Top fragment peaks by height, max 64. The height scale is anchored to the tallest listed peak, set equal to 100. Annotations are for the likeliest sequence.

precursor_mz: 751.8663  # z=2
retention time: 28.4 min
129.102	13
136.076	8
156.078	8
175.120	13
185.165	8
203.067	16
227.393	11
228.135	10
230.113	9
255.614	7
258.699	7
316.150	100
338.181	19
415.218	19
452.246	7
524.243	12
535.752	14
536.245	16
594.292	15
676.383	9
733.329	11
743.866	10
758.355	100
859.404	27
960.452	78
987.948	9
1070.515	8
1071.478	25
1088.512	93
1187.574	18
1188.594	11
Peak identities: [(175.12, "y1"), (338.18, "y2"), (524.24, "y4"), (758.36, "y6"), (859.40, "y7"), (960.45, "y8"), (1088.51, "y9"), (1187.57, "y10"), (594.29, "y10++"), (203.07, "b2"), (316.15, "b3"), (415.22, "b4"), (1071.48, "y9-NH3"), (535.75, "y9-H2O++"), (536.25, "y9-NH3++"), (228.14, "internal VQ"), (230.11, "internal QT"), (136.08, "imm(Y)")]
Sequence: SDLVQTTPHGEYR
P(correct): 0.99
PTMs: none
Chemical formula: C64H99N19O23
Explained intensity: 83%
Bond coverage: 9 of 12
Source protein: Arylamine N-acetyltransferase (nhoA, P77567)
Observed mass: 1501.718 Da
Peptide ends: one end was not made by the enzyme

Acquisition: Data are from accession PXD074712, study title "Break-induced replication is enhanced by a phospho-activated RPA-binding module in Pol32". Organisms in this study: Escherichia coli and Saccharomyces cerevisiae. Sample conditions: material: recombinant Trx-Pol32 RBM (aa 248-264) fusion protein expressed in E. coli; treatment: in vitro kinase reaction with TAP-tagged Rim11. Digestion: trypsin. MS/MS on Orbitrap Exploris 480, fragmentation by HCD.